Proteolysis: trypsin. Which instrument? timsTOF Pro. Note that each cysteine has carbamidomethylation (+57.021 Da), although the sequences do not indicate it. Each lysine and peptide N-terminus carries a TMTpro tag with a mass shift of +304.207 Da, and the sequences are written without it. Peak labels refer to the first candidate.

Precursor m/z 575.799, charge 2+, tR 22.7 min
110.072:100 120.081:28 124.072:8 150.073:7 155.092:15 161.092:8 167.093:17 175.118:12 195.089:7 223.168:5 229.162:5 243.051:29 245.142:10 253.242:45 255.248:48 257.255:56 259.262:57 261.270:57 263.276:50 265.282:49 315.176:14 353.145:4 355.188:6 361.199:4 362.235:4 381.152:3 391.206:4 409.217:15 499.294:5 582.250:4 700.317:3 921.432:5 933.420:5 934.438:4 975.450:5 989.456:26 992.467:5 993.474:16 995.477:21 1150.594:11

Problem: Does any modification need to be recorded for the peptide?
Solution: Negative.

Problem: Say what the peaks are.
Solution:
| m/z | ion |
|---|---|
| 175.118 | y1 +R |
| 409.217 | y3 +FS |
| 362.235 | b1 +G |
| 499.294 | b2 +H |
| 391.206 | y3-18 |
| 1150.594 | prec |
| 381.152 | internal-HQD |
| 110.072 | immonium H |
| 120.081 | immonium F |

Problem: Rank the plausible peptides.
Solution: {"GHQDFSR": "highly likely"}